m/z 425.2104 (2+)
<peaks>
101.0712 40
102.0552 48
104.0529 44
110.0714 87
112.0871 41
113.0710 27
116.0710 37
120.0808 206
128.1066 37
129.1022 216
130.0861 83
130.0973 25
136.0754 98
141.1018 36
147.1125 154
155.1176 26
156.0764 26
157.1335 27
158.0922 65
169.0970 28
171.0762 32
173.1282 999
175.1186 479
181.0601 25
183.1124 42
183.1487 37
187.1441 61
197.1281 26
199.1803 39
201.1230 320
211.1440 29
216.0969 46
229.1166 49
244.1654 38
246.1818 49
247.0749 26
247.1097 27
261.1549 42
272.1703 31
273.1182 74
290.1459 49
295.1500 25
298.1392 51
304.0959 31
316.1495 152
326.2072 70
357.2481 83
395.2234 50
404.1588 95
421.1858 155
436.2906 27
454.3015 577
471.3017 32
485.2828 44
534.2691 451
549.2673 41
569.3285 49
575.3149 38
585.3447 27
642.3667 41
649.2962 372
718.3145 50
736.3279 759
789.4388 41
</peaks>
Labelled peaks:
175.1186 → y1+ +R
290.1459 → y2+ +D
421.1858 → y3+ +M
534.2691 → y4+ +I
649.2962 → y5+ +D
736.3279 → y6+ +S
201.1230 → b2+ +IS
316.1495 → b3+ +D
158.0922 → y1-NH3+
273.1182 → y2-NH3+
404.1588 → y3-NH3+
718.3145 → y6-H2O+
183.1124 → b2-H2O+
298.1392 → b3-H2O+
173.1282 → a2+
229.1166 → int. DI
247.0749 → int. MD
104.0529 → imm(M)
112.0871 → imm(R-NH3)
Assignment: ISDIMDR 0.99
Modified residues: none; Chemical formula: C34H60N10O13S; Calculated monoisotopic mass: 848.4062 Da; Mass error: +0.1 ppm; Intensity explained: 60%; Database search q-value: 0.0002; Protein match: DNA replication licensing factor Mcm7 (Mcm7, Q9XYU0); Protein positions: 678-684; Neutral mass: 848.406 Da

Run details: Sampled organism(s): Drosophila melanogaster. Digestion of the proteins employed trypsin. How were the spectra acquired? On Q Exactive, using HCD.